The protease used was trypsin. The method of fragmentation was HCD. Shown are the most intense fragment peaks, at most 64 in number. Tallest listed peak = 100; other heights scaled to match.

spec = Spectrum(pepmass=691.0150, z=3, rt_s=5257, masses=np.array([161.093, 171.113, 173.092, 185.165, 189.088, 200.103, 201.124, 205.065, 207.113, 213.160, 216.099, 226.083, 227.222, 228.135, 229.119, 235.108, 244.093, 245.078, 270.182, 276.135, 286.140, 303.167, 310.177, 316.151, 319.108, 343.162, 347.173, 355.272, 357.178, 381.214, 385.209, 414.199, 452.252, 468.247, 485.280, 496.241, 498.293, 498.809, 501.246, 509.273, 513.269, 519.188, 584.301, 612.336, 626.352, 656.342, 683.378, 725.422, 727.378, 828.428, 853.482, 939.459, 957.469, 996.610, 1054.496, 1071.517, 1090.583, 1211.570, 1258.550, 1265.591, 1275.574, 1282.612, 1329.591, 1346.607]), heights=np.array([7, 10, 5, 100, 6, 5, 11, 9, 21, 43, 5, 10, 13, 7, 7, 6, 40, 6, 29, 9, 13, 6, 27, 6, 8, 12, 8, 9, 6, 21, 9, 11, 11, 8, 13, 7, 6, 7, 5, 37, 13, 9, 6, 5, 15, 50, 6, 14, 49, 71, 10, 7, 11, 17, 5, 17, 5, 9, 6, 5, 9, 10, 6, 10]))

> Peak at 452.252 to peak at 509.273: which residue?
Observed difference: 57.021. Matching residue: glycine (G). Residue mass: 57.021.

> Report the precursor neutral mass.
2070.023 Da, calculated as (m/z − 1.00728) × 3.

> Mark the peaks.
185.165 [a2], 828.428 [y8], 656.342 [y6], 727.378 [y7], 213.160 [b2], 244.093 [DQ internal], 509.273 [y5], 270.182 [b3], 310.177 [y2], 207.113 [AY-CO internal], 381.214 [y3], 1071.517 [y10], 626.352 [b6], 725.422 [b7], 286.140 [GLD internal], 343.162 [DQV internal], 957.469 [y9], 414.199 [GLDQ internal], 452.252 [y4], 201.124 [LD-CO internal], 1346.607 [y13], 171.113 [GL internal], 853.482 [b9], 1282.612 [y13-CH4SO], 1211.570 [y12-CH4SO], 205.065 [GM(ox) internal], 276.135 [AFG internal], 1275.574 [y12], 385.209 [VGLD internal], 347.173 [AFGA internal], 319.108 [GM(ox)N internal], 939.459 [y9-H2O], 229.119 [LD internal], 228.135 [QV internal], 1329.591 [y13-NH3], 498.293 [b5], 1258.550 [y12-NH3], 357.178 [LDQ internal], 235.108 [AY internal], 216.099 [DQ-CO internal], 200.103 [GAA internal], 173.092 [TA internal], 1054.496 [y10-NH3]

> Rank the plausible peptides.
  IVGLDQVAGM(ox)NETAFGAAYK	99%

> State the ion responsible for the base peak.
The m/z 185.165 peak is a2, meaning the first 2 residues (IV), charge 1+, minus CO.

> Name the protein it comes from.
Myosin-10 isoform X1 (myh10, A0A8M3BA62), residues 666 to 685.